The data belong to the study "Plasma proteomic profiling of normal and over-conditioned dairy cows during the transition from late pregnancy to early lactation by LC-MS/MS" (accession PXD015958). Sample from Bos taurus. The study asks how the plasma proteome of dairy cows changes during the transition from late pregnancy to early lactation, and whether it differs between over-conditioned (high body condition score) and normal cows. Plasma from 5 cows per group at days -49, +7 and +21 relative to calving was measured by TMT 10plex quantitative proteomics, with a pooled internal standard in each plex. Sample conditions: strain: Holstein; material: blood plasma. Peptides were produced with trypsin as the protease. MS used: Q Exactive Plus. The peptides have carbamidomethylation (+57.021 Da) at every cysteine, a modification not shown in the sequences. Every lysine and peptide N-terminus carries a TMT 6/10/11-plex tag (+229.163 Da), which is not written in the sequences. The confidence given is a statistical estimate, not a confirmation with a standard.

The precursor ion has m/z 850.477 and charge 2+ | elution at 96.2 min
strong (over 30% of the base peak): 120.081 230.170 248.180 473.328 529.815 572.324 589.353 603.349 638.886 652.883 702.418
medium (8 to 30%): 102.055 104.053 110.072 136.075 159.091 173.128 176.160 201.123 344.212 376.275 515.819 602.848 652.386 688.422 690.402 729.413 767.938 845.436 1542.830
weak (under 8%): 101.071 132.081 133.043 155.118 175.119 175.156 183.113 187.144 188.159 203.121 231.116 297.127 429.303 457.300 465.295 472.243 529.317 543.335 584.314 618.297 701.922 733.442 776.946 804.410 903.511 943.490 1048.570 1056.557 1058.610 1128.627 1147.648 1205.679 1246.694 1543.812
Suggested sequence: NIDKEFVVMF (almost certain)
Molecular formula: C74[13C]8H128N14[15N]2O20S | Cleavages seen: 8 of 9 | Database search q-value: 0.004 | Organism: Bos taurus | Peptide ends: one end was not made by the enzyme
Fragment annotation:
  102.055 Imm-E
  104.053 Imm-M
  120.081 Imm-F
  203.121 internal-VM-CO
  230.170 tag ion
  231.116 internal-VM
  297.127 y2
  344.212 b1
  429.303 a2
  457.300 b2
  529.815 b5++
  572.324 b3
  603.349 b6++
  652.883 b7++
  702.418 b8++
  733.442 internal-KEFV
  767.938 b9++
  1128.627 y7
  1205.679 b6